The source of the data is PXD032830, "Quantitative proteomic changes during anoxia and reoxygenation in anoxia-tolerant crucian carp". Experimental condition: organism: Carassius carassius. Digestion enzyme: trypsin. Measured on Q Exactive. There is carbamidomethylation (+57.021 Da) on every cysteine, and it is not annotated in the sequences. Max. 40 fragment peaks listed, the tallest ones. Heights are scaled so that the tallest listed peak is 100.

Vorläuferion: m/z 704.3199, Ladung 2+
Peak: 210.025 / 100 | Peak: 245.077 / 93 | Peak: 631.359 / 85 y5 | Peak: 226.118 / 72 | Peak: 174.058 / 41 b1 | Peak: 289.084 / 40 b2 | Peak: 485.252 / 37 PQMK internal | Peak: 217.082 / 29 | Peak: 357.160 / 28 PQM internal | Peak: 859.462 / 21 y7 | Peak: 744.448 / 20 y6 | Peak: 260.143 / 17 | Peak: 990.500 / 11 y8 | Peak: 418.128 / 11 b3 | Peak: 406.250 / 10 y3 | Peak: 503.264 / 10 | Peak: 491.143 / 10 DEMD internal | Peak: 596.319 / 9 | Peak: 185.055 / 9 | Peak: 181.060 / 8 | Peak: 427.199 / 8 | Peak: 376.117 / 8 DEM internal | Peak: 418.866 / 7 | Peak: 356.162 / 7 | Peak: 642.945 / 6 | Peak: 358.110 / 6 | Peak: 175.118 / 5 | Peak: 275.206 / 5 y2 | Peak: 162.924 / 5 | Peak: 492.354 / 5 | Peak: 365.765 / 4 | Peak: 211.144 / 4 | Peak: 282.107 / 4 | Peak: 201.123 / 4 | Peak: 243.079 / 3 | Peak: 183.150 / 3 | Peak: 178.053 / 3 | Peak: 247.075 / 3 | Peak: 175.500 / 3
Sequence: [+42.0106]-MDEMDLPQMKK, probability 0.99
Mods: acetylation on the N-terminus | Mass error: +0.6 ppm | Explained intensity: 43% | Order not fixed by the main ion series: P7-Q8